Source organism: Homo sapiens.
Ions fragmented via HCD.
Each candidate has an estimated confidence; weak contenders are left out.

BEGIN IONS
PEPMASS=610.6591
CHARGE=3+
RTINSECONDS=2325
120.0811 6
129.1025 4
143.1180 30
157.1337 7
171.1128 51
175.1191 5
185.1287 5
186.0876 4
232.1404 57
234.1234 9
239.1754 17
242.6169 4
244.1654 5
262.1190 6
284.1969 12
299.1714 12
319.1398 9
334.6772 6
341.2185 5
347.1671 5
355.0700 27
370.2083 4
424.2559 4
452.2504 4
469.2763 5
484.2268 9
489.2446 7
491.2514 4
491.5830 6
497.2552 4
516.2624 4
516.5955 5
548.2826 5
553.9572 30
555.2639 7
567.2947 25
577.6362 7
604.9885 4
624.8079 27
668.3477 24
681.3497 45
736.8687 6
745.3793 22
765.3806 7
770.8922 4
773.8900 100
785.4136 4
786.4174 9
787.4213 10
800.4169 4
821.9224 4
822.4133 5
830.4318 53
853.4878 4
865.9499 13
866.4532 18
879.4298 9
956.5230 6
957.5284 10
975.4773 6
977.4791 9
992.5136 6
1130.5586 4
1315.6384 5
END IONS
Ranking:
1. VALGQLDRPPDLAHDGR	confident, 99%
Mods: none | Calculated mass: 1828.9544 Da | Matched intensity: 78% | Bonds covered: 14 of 16 | Protein match: Polyamine deacetylase HDAC10 (HDAC10, Q969S8) | Residues: 509-525 | Neutral mass: 1828.955 Da | Order not fixed by the main ion series: P9-D11
Peak assignments:
y1	175.1191
y2	232.1404
y3	347.1671
y4	484.2268
y4 2+	242.6169
y5	555.2639
y6	668.3477
y6 2+	334.6772
y9	977.4791
y9 2+	489.2446
y10 2+	567.2947
y11 2+	624.8079
y12 2+	681.3497
y13 2+	745.3793
y14 2+	773.8900
y14 3+	516.2624
y15 2+	830.4318
y15 3+	553.9572
y16 2+	865.9499
y16 3+	577.6362
b2	171.1128
b3	284.1969
b4	341.2185
b5	469.2763
b8	853.4878
y13-NH3 2+	736.8687
y14-NH3 2+	765.3806
y15-NH3 2+	821.9224
b5-NH3	452.2504
a2	143.1180
p-NH3 3+	604.9885
internal-AL-CO	157.1337
internal-AL	185.1287
internal-GQ	186.0876
internal-LGQ	299.1714
internal-ALGQ	370.2083
y14 3+ isotope	516.5955
y16 2+ isotope	866.4532